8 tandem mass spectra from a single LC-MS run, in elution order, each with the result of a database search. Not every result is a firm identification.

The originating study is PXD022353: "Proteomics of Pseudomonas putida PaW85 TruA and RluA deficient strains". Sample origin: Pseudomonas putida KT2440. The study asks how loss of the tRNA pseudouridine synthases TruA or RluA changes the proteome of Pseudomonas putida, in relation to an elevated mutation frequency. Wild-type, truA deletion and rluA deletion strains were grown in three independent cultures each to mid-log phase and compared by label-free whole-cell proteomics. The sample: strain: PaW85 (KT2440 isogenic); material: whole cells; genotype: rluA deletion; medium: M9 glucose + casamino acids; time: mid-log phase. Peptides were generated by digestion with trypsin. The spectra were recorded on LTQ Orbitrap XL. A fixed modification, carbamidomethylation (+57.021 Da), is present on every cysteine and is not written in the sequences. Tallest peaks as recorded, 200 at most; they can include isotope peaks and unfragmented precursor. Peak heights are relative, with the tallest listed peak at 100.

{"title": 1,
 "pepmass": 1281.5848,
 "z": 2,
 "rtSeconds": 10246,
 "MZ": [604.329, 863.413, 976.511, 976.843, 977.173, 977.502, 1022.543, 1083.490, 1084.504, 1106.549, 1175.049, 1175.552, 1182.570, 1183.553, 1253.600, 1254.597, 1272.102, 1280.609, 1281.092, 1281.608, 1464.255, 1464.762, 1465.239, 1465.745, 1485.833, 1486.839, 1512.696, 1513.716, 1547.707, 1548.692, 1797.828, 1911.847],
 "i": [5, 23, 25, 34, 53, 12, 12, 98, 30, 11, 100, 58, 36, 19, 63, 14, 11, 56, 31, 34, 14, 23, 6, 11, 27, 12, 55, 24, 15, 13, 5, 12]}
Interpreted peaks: 604.329 (y5); 863.413 (y8); 1083.490 (y10); 1182.570 (y11); 1253.600 (y12); 1254.597 (y12 M+1); 1281.092 (p 2+); 1512.696 (y14)
Best hit: YIGDMANGNICVAVGYSGDLEQSK picked at isotope +1 (60%); or YIGDMANGN[Deamidated]ICVAVGYSGDLEQSK (15%); or YIGDMAN[Deamidated]GNICVAVGYSGDLEQSK (15%)
Observed mass: 2561.155 Da (M+1 peak)

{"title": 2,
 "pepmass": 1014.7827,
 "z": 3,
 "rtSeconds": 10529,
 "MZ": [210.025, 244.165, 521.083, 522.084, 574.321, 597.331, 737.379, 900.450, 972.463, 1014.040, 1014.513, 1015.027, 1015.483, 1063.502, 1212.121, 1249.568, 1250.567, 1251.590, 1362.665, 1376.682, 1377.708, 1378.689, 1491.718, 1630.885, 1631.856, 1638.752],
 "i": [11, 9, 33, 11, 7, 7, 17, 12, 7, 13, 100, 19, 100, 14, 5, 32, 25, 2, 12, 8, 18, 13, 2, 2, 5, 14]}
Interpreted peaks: 244.165 (y2); 574.321 (y5); 737.379 (y6); 900.450 (y7); 1063.502 (y8); 1249.568 (y10); 1250.567 (y10 M+1); 1362.665 (y11); 1491.718 (y12); 1638.752 (y13)
Best hit: ACEQTATAGDAQAQFELGEYYYTQTPK picked at isotope +1 (45%); or ACEQTATAGDAQ[Deamidated]AQFELGEYYYTQTPK (20%); or ACEQ[Deamidated]TATAGDAQAQFELGEYYYTQTPK (15%); or ACEQTATAGDAQAQ[Deamidated]FELGEYYYTQTPK (5%)
Observed mass: 3041.326 Da (M+1 peak)

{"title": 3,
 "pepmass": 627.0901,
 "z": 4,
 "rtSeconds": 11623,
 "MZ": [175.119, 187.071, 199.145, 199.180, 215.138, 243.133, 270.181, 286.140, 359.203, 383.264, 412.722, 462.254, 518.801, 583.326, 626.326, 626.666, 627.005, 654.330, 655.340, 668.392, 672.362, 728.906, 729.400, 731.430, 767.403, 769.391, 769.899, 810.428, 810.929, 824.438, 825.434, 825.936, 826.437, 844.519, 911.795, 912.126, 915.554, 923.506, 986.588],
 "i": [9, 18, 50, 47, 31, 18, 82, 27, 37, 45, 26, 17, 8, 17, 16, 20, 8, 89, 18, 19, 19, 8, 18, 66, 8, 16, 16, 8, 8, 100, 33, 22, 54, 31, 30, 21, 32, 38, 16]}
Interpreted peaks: 175.119 (y1); 187.071 (int GE); 199.145 (b2); 215.138 (int TL); 243.133 (int LE); 270.181 (b3); 286.140 (int VGE); 359.203 (y3); 383.264 (b4); 412.722 (y8 2+); 462.254 (y9 2+); 518.801 (y10 2+); 583.326 (y11 2+); 654.330 (y6); 668.392 (b7); 767.403 (y7); 769.391 (y23 3+); 824.438 (y8); 825.434 (y8 M+1); 923.506 (y9)
Best hit: VVALVGEVGEDGTLEIVGIGTHPSR picked at isotope +1 (70%); or VVALVGEVADDGTLEIVGIGTHPSR picked at isotope +1 (30%)
Observed mass: 2504.331 Da (M+1 peak)

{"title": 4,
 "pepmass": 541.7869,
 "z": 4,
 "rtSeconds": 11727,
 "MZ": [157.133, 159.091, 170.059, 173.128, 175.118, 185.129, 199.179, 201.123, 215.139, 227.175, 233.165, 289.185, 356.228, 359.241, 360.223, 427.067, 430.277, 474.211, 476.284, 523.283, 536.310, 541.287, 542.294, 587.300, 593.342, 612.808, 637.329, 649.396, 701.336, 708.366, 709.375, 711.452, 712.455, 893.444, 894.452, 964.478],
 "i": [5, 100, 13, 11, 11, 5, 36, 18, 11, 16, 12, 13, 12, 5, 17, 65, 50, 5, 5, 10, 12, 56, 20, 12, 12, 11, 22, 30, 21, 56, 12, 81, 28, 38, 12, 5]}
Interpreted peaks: 199.179 (a2); 201.123 (y2-NH3); 227.175 (b2); 289.185 (y3); 360.223 (y4); 523.283 (y5); 637.329 (y6); 708.366 (y7); 709.375 (y7 M+1); 893.444 (y9); 894.452 (y9 M+1); 964.478 (y10)
Best hit: IISIGSVVGAMGNAGQANYAAAK picked at isotope +1 (90%)
Formula: C93H155N27O30S; Calculated monoisotopic mass: 2162.1154 Da; Backbone bonds with an ion: 8 of 22; Observed mass: 2163.118 Da (M+1 peak); Stretches of unproven order: S3-N13, G15-Q16, A21-K23

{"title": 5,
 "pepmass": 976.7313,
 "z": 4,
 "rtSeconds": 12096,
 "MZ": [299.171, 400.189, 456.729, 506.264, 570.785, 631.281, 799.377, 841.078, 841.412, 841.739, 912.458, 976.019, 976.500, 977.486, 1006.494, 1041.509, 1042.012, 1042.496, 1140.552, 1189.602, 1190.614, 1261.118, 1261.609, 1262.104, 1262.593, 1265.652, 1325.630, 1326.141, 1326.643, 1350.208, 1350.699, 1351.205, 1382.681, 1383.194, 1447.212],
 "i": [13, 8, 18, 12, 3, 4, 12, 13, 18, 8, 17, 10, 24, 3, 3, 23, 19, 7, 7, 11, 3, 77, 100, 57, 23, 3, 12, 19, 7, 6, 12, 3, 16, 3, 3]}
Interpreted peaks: 299.171 (int AVAG); 631.281 (b5); 799.377 (b7); 841.078 (y23 3+); 841.412 (y23 3+ M+1); 912.458 (b8); 1041.509 (y19 2+); 1042.012 (y19 2+ M+1); 1140.552 (b10); 1261.118 (y23 2+); 1261.609 (y23 2+ M+1); 1262.104 (y23 2+ M+2); 1325.630 (y24 2+); 1326.141 (y24 2+ M+1); 1326.643 (y24 2+ M+2); 1382.681 (b12)
Best hit: QWTTNPAIVEIEPENVASETVEQHVYAVAGSDKYK picked at isotope +1 (60%); or other (40%)
Observed mass: 3902.896 Da (M+1 peak)

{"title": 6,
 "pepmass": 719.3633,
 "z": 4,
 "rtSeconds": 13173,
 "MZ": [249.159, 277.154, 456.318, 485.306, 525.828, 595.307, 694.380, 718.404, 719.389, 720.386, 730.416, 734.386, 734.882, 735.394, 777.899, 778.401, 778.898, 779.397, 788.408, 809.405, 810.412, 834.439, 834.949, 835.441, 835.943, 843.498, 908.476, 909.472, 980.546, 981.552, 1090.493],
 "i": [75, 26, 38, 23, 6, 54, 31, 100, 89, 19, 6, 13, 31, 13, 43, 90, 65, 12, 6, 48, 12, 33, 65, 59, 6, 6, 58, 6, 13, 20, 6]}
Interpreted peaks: 249.159 (a2); 277.154 (b2); 595.307 (y4); 694.380 (y5); 809.405 (y6); 810.412 (y6 M+1); 908.476 (y7); 909.472 (y7 M+1)
Best hit: YILQDAADRLGFVDCNIVDVPWHR picked at isotope +2 (30%); or YILQDAADRLGFVDCNLVDVPWHR picked at isotope +2 (30%); or other (40%)
Observed mass: 2873.424 Da (M+2 peak)

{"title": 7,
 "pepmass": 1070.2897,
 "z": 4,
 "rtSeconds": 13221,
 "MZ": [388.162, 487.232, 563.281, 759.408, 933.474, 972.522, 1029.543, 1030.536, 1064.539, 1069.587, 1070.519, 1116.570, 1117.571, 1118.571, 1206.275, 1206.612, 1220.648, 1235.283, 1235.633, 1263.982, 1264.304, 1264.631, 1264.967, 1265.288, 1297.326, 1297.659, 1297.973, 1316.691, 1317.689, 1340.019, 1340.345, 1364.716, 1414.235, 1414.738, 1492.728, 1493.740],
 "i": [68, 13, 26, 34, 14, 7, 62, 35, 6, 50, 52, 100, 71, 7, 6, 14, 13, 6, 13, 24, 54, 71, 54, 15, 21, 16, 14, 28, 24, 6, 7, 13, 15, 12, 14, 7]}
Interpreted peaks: 388.162 (b3); 487.232 (b4); 563.281 (y5); 933.474 (y9); 1029.543 (y10-NH3); 1206.275 (y34 3+); 1206.612 (y34 3+ M+1); 1220.648 (y23 2+); 1235.283 (y35 3+); 1297.326 (y37 3+); 1297.659 (y37 3+ M+1); 1340.019 (y38 3+); 1340.345 (y38 3+ M+1); 1364.716 (y26 2+); 1414.235 (y27 2+); 1414.738 (y27 2+ M+1); 1492.728 (y14); 1493.740 (y14 M+1)
Best hit: VCQVSSGQETFQVVCGAPN[Deamidated]ARPGIKIPFAMIGAELPGDFK picked at isotope +1 (70%); or VCQVSSGQETFQVVCGAPNARPGIKIPFAMIGAELPGDFK picked at isotope +2 (20%)
Observed mass: 4277.130 Da (M+1 peak)

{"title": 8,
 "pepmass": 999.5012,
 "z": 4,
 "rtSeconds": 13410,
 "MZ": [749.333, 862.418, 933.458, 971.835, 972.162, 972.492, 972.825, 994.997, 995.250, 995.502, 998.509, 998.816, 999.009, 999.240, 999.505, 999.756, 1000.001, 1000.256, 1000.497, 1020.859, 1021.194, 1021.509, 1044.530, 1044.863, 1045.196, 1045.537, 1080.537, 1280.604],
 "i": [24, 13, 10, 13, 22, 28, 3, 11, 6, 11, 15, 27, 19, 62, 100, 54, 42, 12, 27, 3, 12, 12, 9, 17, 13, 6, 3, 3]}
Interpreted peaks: 749.333 (y6); 862.418 (y7); 933.458 (y8); 971.835 (b26 3+); 972.162 (b26 3+ M+1); 972.492 (b26 3+ M+2); 972.825 (b26 3+ M+3); 999.009 (p 4+); 1020.859 (b27 3+); 1021.194 (y27 3+); 1044.530 (b28 3+); 1044.863 (b28 3+ M+1); 1045.196 (b28 3+ M+2); 1045.537 (b28 3+ M+3); 1080.537 (y9); 1280.604 (y11)
Best hit: GFTLDRELGSFVLTHENIRVPETTAEFAINMSNQR picked at isotope +2 (40%); or GFTLDRELGSFVLTHEN[Deamidated]IRVPETTAEFAINMSNQR picked at isotope +1 (20%); or other (40%)
Observed mass: 3993.976 Da (M+2 peak)